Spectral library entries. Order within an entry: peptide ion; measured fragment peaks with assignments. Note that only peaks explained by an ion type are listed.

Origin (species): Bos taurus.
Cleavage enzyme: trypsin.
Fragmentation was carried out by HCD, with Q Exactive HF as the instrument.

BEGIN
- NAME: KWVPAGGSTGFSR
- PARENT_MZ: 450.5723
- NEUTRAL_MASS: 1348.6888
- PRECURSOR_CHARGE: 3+
# mass/charge,RelativeIntensity,assignment
158.092,1581,b2^2
159.092,1118,imm W
175.119,6611,y1
226.118,987,internal PAG
262.152,3593,y2
283.141,1349,internal PAGG
298.156,1308,b2-NH3
409.221,2734,y3
414.250,7875,b3
466.240,9999,y4
511.305,1300,b4
567.289,3462,y5
654.327,1035,y6
696.382,1277,b7
768.365,1500,y8
END
How sure: high, 99%